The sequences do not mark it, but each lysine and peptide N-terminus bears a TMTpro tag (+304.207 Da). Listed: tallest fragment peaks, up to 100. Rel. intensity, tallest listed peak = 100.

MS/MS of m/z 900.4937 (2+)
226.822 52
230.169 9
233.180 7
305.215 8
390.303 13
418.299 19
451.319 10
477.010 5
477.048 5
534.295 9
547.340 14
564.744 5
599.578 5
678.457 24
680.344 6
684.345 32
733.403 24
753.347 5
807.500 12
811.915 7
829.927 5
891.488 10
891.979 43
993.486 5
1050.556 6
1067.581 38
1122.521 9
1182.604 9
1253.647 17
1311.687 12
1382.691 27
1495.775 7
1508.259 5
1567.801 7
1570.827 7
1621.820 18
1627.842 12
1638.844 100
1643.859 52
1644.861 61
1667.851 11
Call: IEADMEEARK
Assignment confidence: very strong, 99%
Formula: C64[13C]14H132N16[15N]4O25S
Theoretical neutral mass: 1798.9744 Da
Explained intensity: 41%
Backbone bonds with an ion: 7 of 9
From protein: Disulfide interchange protein (Bd0789, Q6MPQ8)
Neutral mass: 1798.973 Da
Stretches of unproven order: M5-E6, A8-R9
Labelled peaks: 451.32 y1+, 678.46 y3+, 807.50 y4+, 1067.58 y6+, 534.30 y6++, 1182.60 y7+, 1253.65 y8+, 1382.69 y9+, 418.30 b1+, 547.34 b2+, 733.40 b4+, 993.49 b6+, 1122.52 b7+, 1050.56 y6-NH3+, 390.30 a1+, 891.49 precursor-H2O++, 891.98 precursor-NH3++, 305.22 whole tag

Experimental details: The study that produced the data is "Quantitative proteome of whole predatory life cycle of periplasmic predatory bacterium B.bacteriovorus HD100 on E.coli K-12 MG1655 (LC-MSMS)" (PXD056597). The sample derives from Bdellovibrio bacteriovorus HD100. The sample: strain: HD100 and K-12 MG1655; material: cell pellet; genotype: wild type; medium: Ca/HEPES buffer. The peptides come from proteins digested with trypsin. Instrument used: Orbitrap Fusion Lumos.